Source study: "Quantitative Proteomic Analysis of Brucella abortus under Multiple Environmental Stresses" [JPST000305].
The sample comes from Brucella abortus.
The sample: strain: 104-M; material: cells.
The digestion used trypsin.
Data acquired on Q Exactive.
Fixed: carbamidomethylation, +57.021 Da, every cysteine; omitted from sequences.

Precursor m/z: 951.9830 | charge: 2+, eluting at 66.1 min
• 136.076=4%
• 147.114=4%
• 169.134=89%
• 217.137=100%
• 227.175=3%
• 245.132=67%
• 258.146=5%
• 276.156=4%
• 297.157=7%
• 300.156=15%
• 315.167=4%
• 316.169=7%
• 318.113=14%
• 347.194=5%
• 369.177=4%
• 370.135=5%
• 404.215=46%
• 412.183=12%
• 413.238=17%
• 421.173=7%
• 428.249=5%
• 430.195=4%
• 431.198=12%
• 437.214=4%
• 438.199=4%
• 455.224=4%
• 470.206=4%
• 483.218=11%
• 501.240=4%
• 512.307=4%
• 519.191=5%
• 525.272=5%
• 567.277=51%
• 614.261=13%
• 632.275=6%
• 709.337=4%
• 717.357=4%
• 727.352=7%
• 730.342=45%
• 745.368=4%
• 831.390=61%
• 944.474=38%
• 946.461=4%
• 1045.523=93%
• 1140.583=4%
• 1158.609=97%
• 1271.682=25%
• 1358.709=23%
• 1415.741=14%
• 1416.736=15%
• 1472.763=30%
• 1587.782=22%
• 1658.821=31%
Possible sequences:
- LMADGGSILTLTYYGAEK, very strong, 99%
Molecular formula: C85H135N19O28S
Calculated monoisotopic mass: 1901.9445 Da
Mass error: +3.7 ppm
Bond coverage: 16 of 17
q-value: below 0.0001
Protein match: Enoyl-[acyl-carrier-protein] reductase [NADH] (fabI-1, Q57EU5)
Location: 137-154
Species: Brucella abortus
Measured neutral mass: 1901.951 Da
Residues whose order the peaks leave open: L1-M2
Explained peaks: 217.14 (a2) | 1158.61 (y10) | 1045.52 (y9) | 245.13 (b2) | 831.39 (y7) | 567.28 (y5) | 404.22 (y4) | 730.34 (y6) | 944.47 (y8) | 1658.82 (y16) | 1472.76 (y14) | 1271.68 (y11) | 1358.71 (y12) | 1587.78 (y15) | 1416.74 (y13 iso1) | 1415.74 (y13) | 318.11 (int(MAD)) | 614.26 (b7-H2O) | 431.20 (b4) | 316.17 (b3) | 727.35 (b8-H2O) | 421.17 (int(YGAE)) | 632.28 (b7) | 258.15 (y2-H2O) | 347.19 (y3) | 315.17 (int(GGSI)) | 1140.58 (y10-H2O) | 276.16 (y2) | 136.08 (immonium Y) | 470.21 (b5-H2O) | 147.11 (y1) | 227.18 (int(IL))